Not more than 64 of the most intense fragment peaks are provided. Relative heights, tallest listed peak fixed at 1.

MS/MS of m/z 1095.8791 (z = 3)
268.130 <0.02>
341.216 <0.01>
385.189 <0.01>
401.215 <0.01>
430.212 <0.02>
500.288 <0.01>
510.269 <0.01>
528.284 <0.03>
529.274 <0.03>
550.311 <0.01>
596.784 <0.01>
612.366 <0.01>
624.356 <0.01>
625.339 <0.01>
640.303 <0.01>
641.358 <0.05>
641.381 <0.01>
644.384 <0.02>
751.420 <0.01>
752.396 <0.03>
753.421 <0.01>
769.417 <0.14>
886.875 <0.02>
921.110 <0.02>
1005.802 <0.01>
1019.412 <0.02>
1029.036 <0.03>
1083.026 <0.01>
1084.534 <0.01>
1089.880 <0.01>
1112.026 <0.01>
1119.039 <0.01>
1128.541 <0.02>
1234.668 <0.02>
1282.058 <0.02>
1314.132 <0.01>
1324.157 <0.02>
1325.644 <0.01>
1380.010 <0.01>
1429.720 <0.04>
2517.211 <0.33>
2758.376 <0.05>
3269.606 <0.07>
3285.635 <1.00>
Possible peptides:
1. SANGVVLQPNAAPGDIIYVNTNGDDKIDATDK (tentative)
Assignments: 3285.635 (parent); 2517.211 (y24); 769.417 (b8); 641.358 (b7); 2758.376 (y26); 752.396 (b8-NH3); 528.284 (b6); 1089.880 (parent-H2O+++); 510.269 (b6-H2O); 751.420 (b8-H2O); 1314.132 (y25-H2O++); 341.216 (int VLQ)

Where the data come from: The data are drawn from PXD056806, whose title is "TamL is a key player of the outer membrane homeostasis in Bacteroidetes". The sample is from Flavobacterium johnsoniae. The digestion used trypsin. MS used: timsTOF Pro.